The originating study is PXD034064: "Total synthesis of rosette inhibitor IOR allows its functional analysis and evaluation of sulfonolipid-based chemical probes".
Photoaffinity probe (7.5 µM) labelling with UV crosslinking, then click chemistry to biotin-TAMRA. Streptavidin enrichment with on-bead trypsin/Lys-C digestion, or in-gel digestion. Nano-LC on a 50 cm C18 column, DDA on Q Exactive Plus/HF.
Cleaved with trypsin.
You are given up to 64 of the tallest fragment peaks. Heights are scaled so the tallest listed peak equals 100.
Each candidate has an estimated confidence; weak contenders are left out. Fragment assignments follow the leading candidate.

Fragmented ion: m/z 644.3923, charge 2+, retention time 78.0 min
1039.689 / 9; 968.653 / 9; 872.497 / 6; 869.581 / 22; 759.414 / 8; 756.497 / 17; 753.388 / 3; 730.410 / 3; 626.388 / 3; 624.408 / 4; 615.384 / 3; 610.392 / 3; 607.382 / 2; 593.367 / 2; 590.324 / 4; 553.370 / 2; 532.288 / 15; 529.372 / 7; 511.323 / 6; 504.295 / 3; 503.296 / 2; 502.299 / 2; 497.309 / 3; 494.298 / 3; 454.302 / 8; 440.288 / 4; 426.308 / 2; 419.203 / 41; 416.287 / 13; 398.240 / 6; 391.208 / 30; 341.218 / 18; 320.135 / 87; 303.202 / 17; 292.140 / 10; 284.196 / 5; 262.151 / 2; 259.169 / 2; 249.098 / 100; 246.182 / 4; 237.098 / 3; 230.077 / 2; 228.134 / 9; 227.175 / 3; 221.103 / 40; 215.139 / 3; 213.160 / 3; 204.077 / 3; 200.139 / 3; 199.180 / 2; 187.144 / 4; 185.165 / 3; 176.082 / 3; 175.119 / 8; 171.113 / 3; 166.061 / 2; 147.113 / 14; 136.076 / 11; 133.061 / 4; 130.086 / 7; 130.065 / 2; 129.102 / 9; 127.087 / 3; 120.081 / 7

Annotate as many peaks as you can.
129.102 -> y1-18, 130.086 -> y1-17, 147.113 -> y1, 171.113 -> int AV, 185.165 -> int VL-28, 199.180 -> int LI-28, 200.139 -> int IN-28, 213.160 -> int VL, 221.103 -> a2, 227.175 -> int LI, 228.134 -> int IN, 246.182 -> y2, 249.098 -> b2, 284.196 -> int AVL, 292.140 -> a3, 303.202 -> y3, 320.135 -> b3, 341.218 -> int LIN, 391.208 -> a4, 398.240 -> int NLLG, 416.287 -> y4, 419.203 -> b4, 440.288 -> int VLIN, 454.302 -> int LINL, 504.295 -> a5, 529.372 -> y5, 532.288 -> b5, 626.388 -> y6-17, 756.497 -> y7, 759.414 -> b7, 869.581 -> y8, 872.497 -> b8, 968.653 -> y9, 1039.689 -> y10

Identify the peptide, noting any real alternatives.
(-17.03)-QHAVLINLLGVK, confident, 99%

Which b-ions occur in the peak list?
b2, b3, b4, b5, b7 and b8.